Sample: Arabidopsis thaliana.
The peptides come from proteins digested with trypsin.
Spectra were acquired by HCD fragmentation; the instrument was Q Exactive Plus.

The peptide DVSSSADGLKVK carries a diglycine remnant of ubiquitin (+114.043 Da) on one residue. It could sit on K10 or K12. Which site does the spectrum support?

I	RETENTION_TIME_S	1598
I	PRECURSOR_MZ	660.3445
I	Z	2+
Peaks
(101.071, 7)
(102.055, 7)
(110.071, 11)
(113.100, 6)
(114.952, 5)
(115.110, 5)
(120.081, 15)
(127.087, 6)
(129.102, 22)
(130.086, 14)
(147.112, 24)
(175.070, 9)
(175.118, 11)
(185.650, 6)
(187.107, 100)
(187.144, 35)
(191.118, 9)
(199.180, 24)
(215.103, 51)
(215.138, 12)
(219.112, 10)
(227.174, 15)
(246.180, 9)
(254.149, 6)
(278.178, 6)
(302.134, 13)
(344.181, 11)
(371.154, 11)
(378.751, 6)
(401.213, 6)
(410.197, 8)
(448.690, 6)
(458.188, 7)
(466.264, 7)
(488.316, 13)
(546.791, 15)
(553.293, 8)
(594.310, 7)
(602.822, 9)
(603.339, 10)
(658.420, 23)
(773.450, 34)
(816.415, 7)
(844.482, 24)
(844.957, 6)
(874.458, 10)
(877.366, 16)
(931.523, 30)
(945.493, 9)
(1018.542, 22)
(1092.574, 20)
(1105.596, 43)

Result: site K10, DVSSSADGLK[+114.0429]VK. Supporting ion data: y1+ at 147.112 and y2+ at 246.180. Fit: K10, not K12.

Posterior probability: 99%
Peak assignments: {"y1-H2O+": 129.10, "y1-NH3+": 130.09, "y1+": 147.11, "SS internal": 175.07, "a2+": 187.11, "b2+": 215.10, "y2+": 246.18, "b3+": 302.13, "b4-H2O+": 371.15, "b5-H2O+": 458.19, "y8++": 466.26, "y3+": 488.32, "y10++": 553.29, "y11-NH3++": 594.31, "y11++": 602.82, "y5+": 658.42, "y6+": 773.45, "y7+": 844.48, "y8+": 931.52, "y9+": 1018.54, "y10+": 1105.60}